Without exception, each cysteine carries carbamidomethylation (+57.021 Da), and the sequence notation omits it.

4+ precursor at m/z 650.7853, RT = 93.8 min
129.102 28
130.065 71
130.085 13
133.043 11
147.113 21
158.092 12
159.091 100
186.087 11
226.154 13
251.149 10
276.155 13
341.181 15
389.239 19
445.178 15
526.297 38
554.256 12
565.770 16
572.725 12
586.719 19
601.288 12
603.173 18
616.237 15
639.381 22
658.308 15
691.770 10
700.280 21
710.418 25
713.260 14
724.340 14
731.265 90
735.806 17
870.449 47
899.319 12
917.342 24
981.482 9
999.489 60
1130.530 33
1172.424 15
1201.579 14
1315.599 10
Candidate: KPDCDDWES(-18.01)GLNAMECALHLEK
Estimated confidence: 50%
Alternatives: KPDCDDWE(-18.01)SGLNAMECALHLEK, 35%; something unlisted, 15%
The doubt is over which residue is modified.
Source protein: Ferritin heavy chain (FTH1, P02794)
Protein positions: 88-109
Fragment annotation, taking the likeliest candidate: 159.091 W immonium, 731.265 b6, 999.489 y8, 870.449 y7, 526.297 y4, 1130.530 y9, 129.102 y1-H2O, 710.418 y6, 917.342 b7, 639.381 y5, 700.280 b12++, 147.113 y1, 389.239 y3, 586.719 b10++, 603.173 PDCDD internal, 735.806 b13++, 565.770 y9++, 341.181 b3, 1172.424 b10, 616.237 b5, 658.308 y11++, 713.260 b6-H2O, 226.154 b2, 130.085 y1-NH3, 276.155 y2, 601.288 y10++, 158.092 NA-CO internal, 133.043 C(cam) immonium, 186.087 NA internal, 251.149 LH internal, 1315.599 y11, 691.770 b12-NH3++, 981.482 y8-H2O

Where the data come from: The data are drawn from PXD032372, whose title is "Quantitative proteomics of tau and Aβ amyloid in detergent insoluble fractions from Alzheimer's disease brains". Material from Homo sapiens was analysed. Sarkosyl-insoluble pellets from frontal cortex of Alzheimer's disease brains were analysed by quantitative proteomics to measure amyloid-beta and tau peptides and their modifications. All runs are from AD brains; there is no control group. The sample: material: frontal cortex; clinical group: Alzheimer's disease. The digestion used trypsin. Run on Orbitrap Eclipse, fragmented with HCD.